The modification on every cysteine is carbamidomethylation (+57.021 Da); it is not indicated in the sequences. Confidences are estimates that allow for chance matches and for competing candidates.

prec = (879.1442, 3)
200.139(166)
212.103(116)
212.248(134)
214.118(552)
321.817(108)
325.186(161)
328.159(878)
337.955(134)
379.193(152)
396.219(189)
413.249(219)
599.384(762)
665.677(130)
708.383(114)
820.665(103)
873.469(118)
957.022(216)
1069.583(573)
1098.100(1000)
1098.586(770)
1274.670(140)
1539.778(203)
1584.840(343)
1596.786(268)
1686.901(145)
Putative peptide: VNNIGPGAINTPINAEKFADPVQKK 0.90
Modified residues: none
Monoisotopic mass: 2634.4129 Da
Bond coverage: 6 of 24
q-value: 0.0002
Source protein: Glucose-1-dehydrogenase (BATR1942_20675, A0ABM5M4J9)
Organism: Bacillus atrophaeus
Precursor neutral mass: 2634.411 Da
Order taken from the database: V1-N2, P6-A8, I9-D20, P21-K25
Identified fragments:
200.139(166) ?
212.103(116) int(GPG)
212.248(134) ?
214.118(552) b2
321.817(108) ?
325.186(161) int(PIN)
328.159(878) b3
337.955(134) ?
379.193(152) ?
396.219(189) int(PINA)
413.249(219) ?
599.384(762) y5
665.677(130) ?
708.383(114) ?
820.665(103) ?
873.469(118) precursor-17^3
957.022(216) y17^2
1069.583(573) y20^2
1098.100(1000) y21^2
1098.586(770) ?
1274.670(140) ?
1539.778(203) ?
1584.840(343) ?
1596.786(268) ?
1686.901(145) ?

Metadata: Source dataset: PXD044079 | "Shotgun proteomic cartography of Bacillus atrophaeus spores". Species of origin: Bacillus atrophaeus ATCC 9372. Conditions of this sample: strain: ATCC 9372; material: spores; extract: SDS-PAGE single band, trypsin digest. enzyme=trypsin. Instrument = Q Exactive HF.